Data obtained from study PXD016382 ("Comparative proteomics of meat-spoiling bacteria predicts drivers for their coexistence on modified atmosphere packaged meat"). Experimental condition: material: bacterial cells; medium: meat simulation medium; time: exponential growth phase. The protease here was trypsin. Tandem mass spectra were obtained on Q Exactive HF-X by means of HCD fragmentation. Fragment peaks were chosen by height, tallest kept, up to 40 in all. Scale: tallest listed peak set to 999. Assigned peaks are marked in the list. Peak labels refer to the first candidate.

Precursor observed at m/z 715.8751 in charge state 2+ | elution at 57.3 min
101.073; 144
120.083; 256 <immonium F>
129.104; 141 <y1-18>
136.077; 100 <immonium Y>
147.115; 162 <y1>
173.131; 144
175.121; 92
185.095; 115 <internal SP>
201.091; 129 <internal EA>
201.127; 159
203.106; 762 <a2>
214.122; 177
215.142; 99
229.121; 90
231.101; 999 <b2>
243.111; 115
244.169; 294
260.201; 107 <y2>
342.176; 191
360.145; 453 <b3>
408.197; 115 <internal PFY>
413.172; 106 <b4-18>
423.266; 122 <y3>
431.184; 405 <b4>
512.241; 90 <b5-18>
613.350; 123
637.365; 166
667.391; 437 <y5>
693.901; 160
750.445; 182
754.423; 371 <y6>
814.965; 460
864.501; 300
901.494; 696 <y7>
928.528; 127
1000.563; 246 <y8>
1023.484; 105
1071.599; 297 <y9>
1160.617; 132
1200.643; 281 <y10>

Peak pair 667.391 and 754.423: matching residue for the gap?
They sit 87.032 apart, and that matches serine (S) (residue mass 87.032).

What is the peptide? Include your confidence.
TEEAVFSPFYLK
How sure: 0.99
Alternatives: none in contention